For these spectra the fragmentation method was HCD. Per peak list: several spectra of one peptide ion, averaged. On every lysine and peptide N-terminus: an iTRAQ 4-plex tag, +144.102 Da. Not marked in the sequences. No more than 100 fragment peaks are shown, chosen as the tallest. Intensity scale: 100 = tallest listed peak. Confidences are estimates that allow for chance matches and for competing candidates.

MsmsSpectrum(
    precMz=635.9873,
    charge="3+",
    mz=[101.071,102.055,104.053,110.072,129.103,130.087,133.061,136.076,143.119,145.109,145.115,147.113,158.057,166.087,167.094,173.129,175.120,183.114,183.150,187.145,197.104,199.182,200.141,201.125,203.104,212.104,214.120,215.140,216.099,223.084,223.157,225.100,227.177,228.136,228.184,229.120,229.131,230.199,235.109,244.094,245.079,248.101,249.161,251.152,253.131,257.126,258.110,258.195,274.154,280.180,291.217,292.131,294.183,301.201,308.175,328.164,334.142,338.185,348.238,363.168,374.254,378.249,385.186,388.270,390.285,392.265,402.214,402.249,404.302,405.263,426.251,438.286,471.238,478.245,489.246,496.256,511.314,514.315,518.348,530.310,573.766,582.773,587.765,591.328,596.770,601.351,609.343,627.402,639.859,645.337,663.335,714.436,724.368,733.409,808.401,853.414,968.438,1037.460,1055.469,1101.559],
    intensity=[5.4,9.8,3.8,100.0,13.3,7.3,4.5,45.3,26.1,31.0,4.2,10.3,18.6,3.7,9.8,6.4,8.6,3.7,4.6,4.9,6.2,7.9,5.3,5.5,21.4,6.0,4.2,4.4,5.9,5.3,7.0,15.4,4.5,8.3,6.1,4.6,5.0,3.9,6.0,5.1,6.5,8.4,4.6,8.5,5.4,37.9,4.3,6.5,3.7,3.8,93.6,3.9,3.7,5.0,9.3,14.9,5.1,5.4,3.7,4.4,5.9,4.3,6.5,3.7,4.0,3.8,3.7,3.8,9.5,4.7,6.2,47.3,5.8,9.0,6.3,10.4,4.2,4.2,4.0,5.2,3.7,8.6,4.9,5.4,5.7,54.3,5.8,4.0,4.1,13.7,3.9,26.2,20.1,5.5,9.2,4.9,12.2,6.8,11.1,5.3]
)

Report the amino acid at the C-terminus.
That is lysine (K).

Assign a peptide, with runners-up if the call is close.
YSTIDEDSHLYFK
Reliability: 0.99

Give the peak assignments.
ion	m/z
y1	291.22
y2	438.29
y3	601.35
y4	714.44
y5(2+)	426.25
b1	308.18
b3	496.26
b4	609.34
b5	724.37
b6	853.41
b7	968.44
b8	1055.47
b9(2+)	596.77
b3-18	478.25
b4-18	591.33
b8-18	1037.46
b9-18(2+)	587.77
a1	280.18
int. TI-28	187.15
int. SH-28	197.10
int. ID-28	201.13
int. TI	215.14
int. HL-28	223.16
int. SH	225.10
int. ID	229.12
int. DE	245.08
int. HL	251.15
int. SHL	338.19
immonium E	102.06
immonium H	110.07
immonium Y	136.08
whole tag	145.11

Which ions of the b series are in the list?
b1, b3, b4, b5, b6, b7, b8 and b9.

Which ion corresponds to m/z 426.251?
The signal at m/z 426.251 is annotated y5(2+): the last 5 residues (HLYFK), charge 2+.

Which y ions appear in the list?
y1, y2, y3, y4 and y5.